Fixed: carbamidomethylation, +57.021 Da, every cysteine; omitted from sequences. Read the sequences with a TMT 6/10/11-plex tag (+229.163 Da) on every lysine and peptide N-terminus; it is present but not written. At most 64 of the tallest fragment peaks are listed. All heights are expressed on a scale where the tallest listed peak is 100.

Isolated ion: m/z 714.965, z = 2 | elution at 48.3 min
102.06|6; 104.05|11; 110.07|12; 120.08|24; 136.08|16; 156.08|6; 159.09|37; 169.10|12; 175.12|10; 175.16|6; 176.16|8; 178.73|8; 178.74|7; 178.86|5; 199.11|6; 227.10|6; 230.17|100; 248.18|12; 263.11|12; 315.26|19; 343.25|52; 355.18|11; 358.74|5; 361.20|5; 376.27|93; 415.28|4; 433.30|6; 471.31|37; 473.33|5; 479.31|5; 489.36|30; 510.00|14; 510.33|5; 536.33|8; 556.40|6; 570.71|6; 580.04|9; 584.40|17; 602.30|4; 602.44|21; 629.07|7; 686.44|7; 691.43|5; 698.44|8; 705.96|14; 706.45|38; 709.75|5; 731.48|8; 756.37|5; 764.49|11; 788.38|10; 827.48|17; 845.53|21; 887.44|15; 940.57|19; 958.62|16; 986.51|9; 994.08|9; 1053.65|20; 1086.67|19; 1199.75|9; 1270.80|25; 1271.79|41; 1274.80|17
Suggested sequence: LQLNELIK
Probability correct: 99%
Molecular formula: C60[13C]8H119N13[15N]2O17
Theoretical neutral mass: 1427.9117 Da
Protein match: Tol-pal system protein YbgF (ygbF, A0A6P1ZIG2)
Location: 245-252
Taxon: Oceanidesulfovibrio marinus
Stretches of unproven order: none
Peak labels:
102.06,imm(E)
230.17,whole tag
315.26,a1
343.25,b1
376.27,y1
471.31,b2
489.36,y2
556.40,a3
584.40,b3
602.44,y3
698.44,b4
705.96,prec-H2O(2+)
706.45,prec-NH3(2+)
731.48,y4
827.48,b5
845.53,y5
940.57,b6
958.62,y6
1053.65,b7
1086.67,y7

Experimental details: The biological material was derived from Oceanidesulfovibrio marinus. Sample conditions: run type: fraction series; strain: CS1; material: cells. Digestion of the proteins employed trypsin. Setup: Q Exactive Plus, HCD.